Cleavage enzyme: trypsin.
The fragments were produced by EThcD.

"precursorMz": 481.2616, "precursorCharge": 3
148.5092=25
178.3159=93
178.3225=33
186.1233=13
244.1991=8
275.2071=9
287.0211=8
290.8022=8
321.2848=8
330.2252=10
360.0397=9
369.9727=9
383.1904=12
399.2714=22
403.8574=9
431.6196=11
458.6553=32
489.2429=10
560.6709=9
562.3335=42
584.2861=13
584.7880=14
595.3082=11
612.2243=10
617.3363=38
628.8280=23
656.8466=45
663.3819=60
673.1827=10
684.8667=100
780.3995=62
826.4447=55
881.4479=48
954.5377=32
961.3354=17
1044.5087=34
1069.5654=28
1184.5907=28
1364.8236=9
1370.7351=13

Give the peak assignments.
275.2071 [y2 +KK]; 628.8280 [y10++]; 489.2429 [z4]; 617.3363 [z5 +K]; 780.3995 [z6 +Y]; 881.4479 [z7 +T]; 1044.5087 [z8 +Y]; 684.8667 [z11++ +KPV]; 186.1233 [b2 +GK]; 584.2861 [b10++]; 399.2714 [c4]; 562.3335 [c5 +Y]; 663.3819 [c6 +T]; 826.4447 [c7 +Y]; 954.5377 [c8 +K]; 1069.5654 [c9 +D]; 1184.5907 [c10 +D]; 656.8466 [c11++ +K]; 584.7880 [b10++ isotope]

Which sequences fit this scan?
* GKPVYTYKDDKK 99%

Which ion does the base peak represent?
Identity of m/z 684.8667: z11++ - the last 11 residues (KPVYTYKDDKK), charge 2+.